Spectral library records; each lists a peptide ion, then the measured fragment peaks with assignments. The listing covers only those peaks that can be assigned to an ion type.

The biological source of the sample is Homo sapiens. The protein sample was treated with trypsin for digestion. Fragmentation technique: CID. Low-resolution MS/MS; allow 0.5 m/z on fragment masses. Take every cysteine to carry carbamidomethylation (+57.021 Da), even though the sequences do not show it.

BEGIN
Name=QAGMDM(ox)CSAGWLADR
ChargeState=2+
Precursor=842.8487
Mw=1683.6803
1485.7: 8.2 = y13
1297.7: 9.3 = y11
1194.5: 17.7 = b11-17
1183.6: 8.9 = y10 isotope
1182.7: 20.7 = y10
1035.5: 23.8 = y9
1008.5: 10.3 = b10-17
876.6: 8.0 = y8 isotope
875.5: 19.1 = y8
833.8: 100.0 = parent-18^2
793.4: 10.7 = b7-17
789.5: 6.8 = y7 isotope
788.5: 20.8 = y7
771.5: 7.0 = y7-17
743.5: 11.7 = y13^2
717.4: 48.2 = y6
660.4: 14.9 = y5
650.4: 7.3 = b6
633.3: 12.8 = b6-17
486.2: 12.7 = b5-17
485.3: 10.0 = b5-18
474.3: 35.3 = y4
361.2: 15.6 = y3
END
Conf.: 98%